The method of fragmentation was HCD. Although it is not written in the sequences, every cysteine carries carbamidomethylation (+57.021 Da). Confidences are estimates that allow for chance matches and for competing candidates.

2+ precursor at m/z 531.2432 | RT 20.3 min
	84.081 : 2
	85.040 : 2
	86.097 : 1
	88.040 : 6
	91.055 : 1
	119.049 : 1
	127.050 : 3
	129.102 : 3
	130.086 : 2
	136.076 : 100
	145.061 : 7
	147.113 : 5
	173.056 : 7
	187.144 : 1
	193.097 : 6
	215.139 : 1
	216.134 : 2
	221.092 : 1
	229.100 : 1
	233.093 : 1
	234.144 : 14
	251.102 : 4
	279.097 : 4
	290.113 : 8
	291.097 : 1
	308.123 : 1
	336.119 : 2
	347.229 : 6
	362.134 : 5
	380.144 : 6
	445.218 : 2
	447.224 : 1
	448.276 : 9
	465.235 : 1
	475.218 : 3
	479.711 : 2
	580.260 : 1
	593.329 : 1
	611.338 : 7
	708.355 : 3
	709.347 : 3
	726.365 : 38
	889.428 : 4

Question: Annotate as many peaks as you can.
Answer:
imm. K-NH3 84.081
imm. L/I 86.097
a1 88.040
y1-H2O 129.102
y1-NH3 130.086
imm. Y 136.076
a2 145.061
y1 147.113
b2 173.056
internal TL-CO 187.144
internal GY-CO 193.097
internal TL 215.139
y2-H2O 216.134
internal GY 221.092
y2 234.144
internal YN[+0.9840]-CO 251.102
internal YN[+0.9840] 279.097
a3 308.123
b3 336.119
y3 347.229
internal N[+0.9840]YT-H2O 362.134
internal N[+0.9840]YT 380.144
y7++ 445.218
y4 448.276
internal YTLS 465.235
y5-H2O 593.329
y5 611.338
y6-H2O 708.355
y6 726.365
y7 889.428

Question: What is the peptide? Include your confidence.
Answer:
1) DGYN[+0.9840]YTLSK (high)